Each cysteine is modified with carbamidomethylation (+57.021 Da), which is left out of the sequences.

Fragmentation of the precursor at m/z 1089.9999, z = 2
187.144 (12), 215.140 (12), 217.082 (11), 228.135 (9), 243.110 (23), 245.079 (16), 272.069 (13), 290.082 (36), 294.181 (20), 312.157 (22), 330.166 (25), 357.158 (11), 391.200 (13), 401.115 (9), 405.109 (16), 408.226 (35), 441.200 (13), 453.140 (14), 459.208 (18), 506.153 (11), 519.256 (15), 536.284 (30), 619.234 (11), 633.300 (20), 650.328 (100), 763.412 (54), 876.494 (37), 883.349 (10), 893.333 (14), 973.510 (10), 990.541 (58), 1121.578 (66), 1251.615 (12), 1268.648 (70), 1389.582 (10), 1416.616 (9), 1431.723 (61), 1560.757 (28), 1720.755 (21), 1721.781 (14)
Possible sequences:
  LTDECEYFMNLINQNFK 0.99
Formula: C96H143N23O31S2 | Calculated mass: 2177.9762 Da | Backbone bonds with an ion: 14 of 16 | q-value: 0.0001 | Order not fixed by the main ion series: L1-T2, F16-K17
Fragment assignments:
- a2, 187.144
- b2, 215.140
- int(TD), 217.082
- int(NL), 228.135
- int(NQ), 243.110
- int(DE), 245.079
- int(EC-H2O), 272.069
- int(EC), 290.082
- y2, 294.181
- b3-H2O, 312.157
- b3, 330.166
- y3-NH3, 391.200
- int(DEC), 405.109
- y3, 408.226
- b4-H2O, 441.200
- b4, 459.208
- int(TDEC), 506.153
- y4-NH3, 519.256
- y4, 536.284
- b5, 619.234
- y5-NH3, 633.300
- y5, 650.328
- y6, 763.412
- y7, 876.494
- b7-H2O, 893.333
- y8-NH3, 973.510
- y8, 990.541
- y9, 1121.578
- y10-NH3, 1251.615
- y10, 1268.648
- y11, 1431.723
- y12, 1560.757

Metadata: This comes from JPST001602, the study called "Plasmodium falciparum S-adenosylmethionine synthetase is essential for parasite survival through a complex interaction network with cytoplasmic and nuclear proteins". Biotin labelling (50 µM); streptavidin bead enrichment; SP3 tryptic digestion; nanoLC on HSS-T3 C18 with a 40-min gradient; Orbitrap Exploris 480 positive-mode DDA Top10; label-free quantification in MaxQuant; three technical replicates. Experimental condition: organism: Plasmodium falciparum; strain: NF54; extract: streptavidin pull-down of biotinylated proteins; method: nanoLC-MS/MS Orbitrap Exploris 480 DDA positive mode. Digestion was done with trypsin. Note that fragmentation was by HCD.